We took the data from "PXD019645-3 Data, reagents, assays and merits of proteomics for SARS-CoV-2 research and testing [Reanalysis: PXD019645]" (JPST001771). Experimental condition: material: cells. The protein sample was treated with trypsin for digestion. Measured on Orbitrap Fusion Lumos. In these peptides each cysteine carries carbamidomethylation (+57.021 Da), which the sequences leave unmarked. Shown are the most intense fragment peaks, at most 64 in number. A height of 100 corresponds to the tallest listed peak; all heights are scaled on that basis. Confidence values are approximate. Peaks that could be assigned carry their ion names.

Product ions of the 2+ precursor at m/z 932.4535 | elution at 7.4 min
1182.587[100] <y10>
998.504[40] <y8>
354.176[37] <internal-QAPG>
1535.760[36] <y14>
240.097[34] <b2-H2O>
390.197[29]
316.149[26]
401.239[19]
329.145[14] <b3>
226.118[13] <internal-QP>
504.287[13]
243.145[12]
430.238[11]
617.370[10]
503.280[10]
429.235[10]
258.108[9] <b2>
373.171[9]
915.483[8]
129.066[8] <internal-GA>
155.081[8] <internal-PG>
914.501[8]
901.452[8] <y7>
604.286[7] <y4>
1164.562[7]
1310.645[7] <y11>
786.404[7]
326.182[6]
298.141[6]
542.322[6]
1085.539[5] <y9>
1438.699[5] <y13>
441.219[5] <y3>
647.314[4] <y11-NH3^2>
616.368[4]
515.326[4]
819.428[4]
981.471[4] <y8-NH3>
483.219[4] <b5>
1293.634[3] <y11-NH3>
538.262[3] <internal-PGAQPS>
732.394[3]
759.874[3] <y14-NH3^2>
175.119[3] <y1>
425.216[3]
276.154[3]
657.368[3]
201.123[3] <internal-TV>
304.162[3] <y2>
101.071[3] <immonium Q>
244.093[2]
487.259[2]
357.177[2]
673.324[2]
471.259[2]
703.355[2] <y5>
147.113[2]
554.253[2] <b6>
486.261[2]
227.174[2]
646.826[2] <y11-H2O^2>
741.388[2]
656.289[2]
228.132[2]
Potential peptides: {"(ac)-SQAPGAQPSPPTVYHER": "99%"}
Chemical formula: C81H122N24O27
Bonds covered: 14 of 16
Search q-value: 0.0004
Precursor neutral mass: 1862.892 Da
Order taken from the database: S1-Q2, P11-T12